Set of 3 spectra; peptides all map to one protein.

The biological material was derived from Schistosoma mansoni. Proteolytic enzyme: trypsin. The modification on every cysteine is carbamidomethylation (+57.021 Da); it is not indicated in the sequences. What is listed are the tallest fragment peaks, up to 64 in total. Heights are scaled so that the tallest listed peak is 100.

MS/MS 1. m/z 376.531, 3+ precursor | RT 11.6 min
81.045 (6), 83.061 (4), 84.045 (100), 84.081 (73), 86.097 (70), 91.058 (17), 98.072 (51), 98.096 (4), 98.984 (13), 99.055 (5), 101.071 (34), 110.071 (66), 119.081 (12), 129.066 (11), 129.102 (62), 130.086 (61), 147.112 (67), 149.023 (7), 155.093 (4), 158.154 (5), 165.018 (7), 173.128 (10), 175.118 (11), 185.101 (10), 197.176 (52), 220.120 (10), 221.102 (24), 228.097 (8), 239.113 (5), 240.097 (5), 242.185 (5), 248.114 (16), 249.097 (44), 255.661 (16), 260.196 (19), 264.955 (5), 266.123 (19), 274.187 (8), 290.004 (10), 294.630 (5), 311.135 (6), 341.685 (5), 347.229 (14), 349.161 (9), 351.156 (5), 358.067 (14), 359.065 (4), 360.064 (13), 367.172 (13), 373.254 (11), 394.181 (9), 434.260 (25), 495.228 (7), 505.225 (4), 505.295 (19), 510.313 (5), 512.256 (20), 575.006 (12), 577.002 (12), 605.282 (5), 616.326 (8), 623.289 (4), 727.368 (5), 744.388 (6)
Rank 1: TQHQQASSLK
Confidence: 98%
Runners-up: nothing close
Fragment ions:
81.045 6 ?
83.061 4 ?
84.045 100 immonium Q-NH3
84.081 73 immonium K-NH3
86.097 70 immonium L/I
91.058 17 ?
98.072 51 ?
98.096 4 ?
98.984 13 ?
99.055 5 ?
101.071 34 immonium Q
110.071 66 immonium H
119.081 12 ?
129.066 11 ?
129.102 62 y1-H2O
130.086 61 y1-NH3
147.112 67 y1
149.023 7 ?
155.093 4 ?
158.154 5 ?
165.018 7 ?
173.128 10 ?
175.118 11 ?
185.101 10 ?
197.176 52 ?
220.120 10 ?
221.102 24 ?
228.097 8 ?
239.113 5 b4-H2O 2+
240.097 5 ?
242.185 5 y2-H2O
248.114 16 ?
249.097 44 ?
255.661 16 ?
260.196 19 y2
264.955 5 ?
266.123 19 ?
274.187 8 ?
290.004 10 ?
294.630 5 ?
311.135 6 ?
341.685 5 ?
347.229 14 y3
349.161 9 b3-H2O
351.156 5 ?
358.067 14 ?
359.065 4 ?
360.064 13 ?
367.172 13 b3
373.254 11 ?
394.181 9 int QHQ
434.260 25 y4
495.228 7 b4
505.225 4 ?
505.295 19 y5
510.313 5 ?
512.256 20 ?
575.006 12 ?
577.002 12 ?
605.282 5 b5-H2O
616.326 8 y6-NH3
623.289 4 b5
727.368 5 ?
744.388 6 y7-NH3

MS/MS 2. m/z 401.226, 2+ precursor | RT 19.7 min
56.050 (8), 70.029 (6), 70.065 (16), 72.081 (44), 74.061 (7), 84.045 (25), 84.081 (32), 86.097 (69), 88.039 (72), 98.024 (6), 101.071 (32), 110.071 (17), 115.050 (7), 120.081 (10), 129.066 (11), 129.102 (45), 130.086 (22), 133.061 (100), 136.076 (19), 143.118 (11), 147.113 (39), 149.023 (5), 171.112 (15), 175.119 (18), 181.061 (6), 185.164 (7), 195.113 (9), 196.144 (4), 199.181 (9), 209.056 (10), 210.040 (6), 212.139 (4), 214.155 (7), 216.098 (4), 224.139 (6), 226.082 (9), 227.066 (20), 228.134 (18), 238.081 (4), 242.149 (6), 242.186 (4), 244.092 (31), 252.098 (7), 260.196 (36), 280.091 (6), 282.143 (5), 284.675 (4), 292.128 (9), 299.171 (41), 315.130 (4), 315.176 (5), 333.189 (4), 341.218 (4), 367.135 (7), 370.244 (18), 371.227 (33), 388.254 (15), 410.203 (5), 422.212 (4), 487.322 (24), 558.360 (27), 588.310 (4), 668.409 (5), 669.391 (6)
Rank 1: DQAVQLK
Confidence: 99%
Runners-up: nothing close
Fragment ions:
56.050 8 ?
70.029 6 ?
70.065 16 ?
72.081 44 immonium V
74.061 7 ?
84.045 25 immonium Q-NH3
84.081 32 immonium K-NH3
86.097 69 immonium L/I
88.039 72 a1
98.024 6 ?
101.071 32 immonium Q
110.071 17 ?
115.050 7 ?
120.081 10 ?
129.066 11 ?
129.102 45 y1-H2O
130.086 22 y1-NH3
133.061 100 ?
136.076 19 ?
143.118 11 int AV-CO
147.113 39 y1
149.023 5 ?
171.112 15 int AV
175.119 18 ?
181.061 6 ?
185.164 7 ?
195.113 9 ?
196.144 4 ?
199.181 9 ?
209.056 10 ?
210.040 6 ?
212.139 4 ?
214.155 7 int QL-CO
216.098 4 a2
224.139 6 ?
226.082 9 b2-H2O
227.066 20 b2-NH3
228.134 18 int VQ
238.081 4 ?
242.149 6 int QL
242.186 4 y2-H2O
244.092 31 b2
252.098 7 ?
260.196 36 y2
280.091 6 ?
282.143 5 ?
284.675 4 ?
292.128 9 ?
299.171 41 int QAV
315.130 4 b3
315.176 5 ?
333.189 4 ?
341.218 4 int VQL
367.135 7 ?
370.244 18 y3-H2O
371.227 33 y3-NH3
388.254 15 y3
410.203 5 ?
422.212 4 ?
487.322 24 y4
558.360 27 y5
588.310 4 ?
668.409 5 ?
669.391 6 y6-NH3

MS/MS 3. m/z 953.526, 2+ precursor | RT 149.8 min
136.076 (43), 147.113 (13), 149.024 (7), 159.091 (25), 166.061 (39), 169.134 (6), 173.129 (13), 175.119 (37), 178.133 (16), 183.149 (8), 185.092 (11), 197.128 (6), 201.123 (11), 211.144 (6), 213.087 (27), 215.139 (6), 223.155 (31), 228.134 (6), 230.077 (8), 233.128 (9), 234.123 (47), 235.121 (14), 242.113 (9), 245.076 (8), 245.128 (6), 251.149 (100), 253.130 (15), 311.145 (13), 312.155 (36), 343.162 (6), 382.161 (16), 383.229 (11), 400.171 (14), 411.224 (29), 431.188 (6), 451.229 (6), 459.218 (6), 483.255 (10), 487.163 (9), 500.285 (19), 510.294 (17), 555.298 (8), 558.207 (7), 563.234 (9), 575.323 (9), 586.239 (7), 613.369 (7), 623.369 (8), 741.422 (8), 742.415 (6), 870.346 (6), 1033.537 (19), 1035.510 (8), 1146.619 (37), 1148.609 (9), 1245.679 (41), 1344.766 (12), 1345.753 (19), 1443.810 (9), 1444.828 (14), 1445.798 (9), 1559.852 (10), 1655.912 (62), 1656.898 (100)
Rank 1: LHPDVVVIYEQLPLDR
Confidence: 99%
Runners-up: nothing close
Fragment ions:
136.076 43 immonium Y
147.113 13 ?
149.024 7 ?
159.091 25 ?
166.061 39 ?
169.134 6 ?
173.129 13 ?
175.119 37 y1
178.133 16 ?
183.149 8 ?
185.092 11 ?
197.128 6 ?
201.123 11 ?
211.144 6 ?
213.087 27 ?
215.139 6 ?
223.155 31 a2
228.134 6 ?
230.077 8 ?
233.128 9 ?
234.123 47 ?
235.121 14 ?
242.113 9 ?
245.076 8 ?
245.128 6 ?
251.149 100 b2
253.130 15 ?
311.145 13 ?
312.155 36 int PDV
343.162 6 ?
382.161 16 ?
383.229 11 ?
400.171 14 ?
411.224 29 int PDVV
431.188 6 ?
451.229 6 ?
459.218 6 ?
483.255 10 y4-NH3
487.163 9 ?
500.285 19 y4
510.294 17 int PDVVV
555.298 8 ?
558.207 7 ?
563.234 9 ?
575.323 9 ?
586.239 7 ?
613.369 7 y5
623.369 8 ?
741.422 8 y6
742.415 6 b7-H2O
870.346 6 ?
1033.537 19 y8
1035.510 8 ?
1146.619 37 y9
1148.609 9 ?
1245.679 41 y10
1344.766 12 y11
1345.753 19 ?
1443.810 9 y12
1444.828 14 ?
1445.798 9 ?
1559.852 10 ?
1655.912 62 y14
1656.898 100 ?

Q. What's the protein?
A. Sm 20.8 (Sm 20.8, P91804).

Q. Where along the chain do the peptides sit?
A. TQHQQASSLK (74-83), LHPDVVVIYEQLPLDR (84-99), DQAVQLK (121-127).

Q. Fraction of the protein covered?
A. In residues: 33 of 181, or 18%.